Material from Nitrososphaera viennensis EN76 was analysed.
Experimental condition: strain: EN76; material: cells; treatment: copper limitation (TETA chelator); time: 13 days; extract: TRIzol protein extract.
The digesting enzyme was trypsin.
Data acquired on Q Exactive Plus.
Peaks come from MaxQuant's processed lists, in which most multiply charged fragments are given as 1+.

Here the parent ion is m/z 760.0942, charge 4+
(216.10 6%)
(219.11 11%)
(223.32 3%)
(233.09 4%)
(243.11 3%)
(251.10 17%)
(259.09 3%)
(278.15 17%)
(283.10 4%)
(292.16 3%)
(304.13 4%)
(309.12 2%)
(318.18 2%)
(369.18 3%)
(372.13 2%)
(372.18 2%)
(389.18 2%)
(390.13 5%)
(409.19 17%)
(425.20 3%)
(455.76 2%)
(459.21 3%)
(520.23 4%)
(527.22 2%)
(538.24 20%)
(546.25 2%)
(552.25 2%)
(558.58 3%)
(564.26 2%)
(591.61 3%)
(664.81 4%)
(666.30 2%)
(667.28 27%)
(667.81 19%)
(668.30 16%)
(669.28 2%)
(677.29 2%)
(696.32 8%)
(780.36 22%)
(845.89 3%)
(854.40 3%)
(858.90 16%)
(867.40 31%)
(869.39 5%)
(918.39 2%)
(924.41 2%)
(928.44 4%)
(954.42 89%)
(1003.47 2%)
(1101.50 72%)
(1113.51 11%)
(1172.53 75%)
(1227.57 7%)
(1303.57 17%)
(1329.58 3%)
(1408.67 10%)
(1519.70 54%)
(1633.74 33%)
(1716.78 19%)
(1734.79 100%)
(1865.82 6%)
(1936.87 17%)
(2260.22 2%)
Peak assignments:
mz,ion
216.10,internal NT
219.11,internal AF
233.09,internal TM
243.11,internal QN
251.10,a2
259.09,internal EE
278.15,y2
292.16,internal YK
304.13,internal TMA
372.18,internal IEE
389.18,b3-18
390.13,internal EEM
409.19,y3
425.20,y7-18^2
459.21,internal SIEE
520.23,y4-18
538.24,y4
667.28,y5
667.81,b11^2
696.32,b12^2
780.36,y6
858.90,b15-18^2
867.40,y7
924.41,b16-18^2
954.42,y8
1003.47,b8
1101.50,y9
1172.53,y10
1303.57,y11
1519.70,b13
1633.74,b14
1716.78,b15-18
1734.79,b15
1865.82,b16
1936.87,b17
First choice: DYKPDRPMSPFGQNTMAFSSIEEMMK
Estimated confidence: very high
Other candidates: none close
Theoretical neutral mass: 3036.3490 Da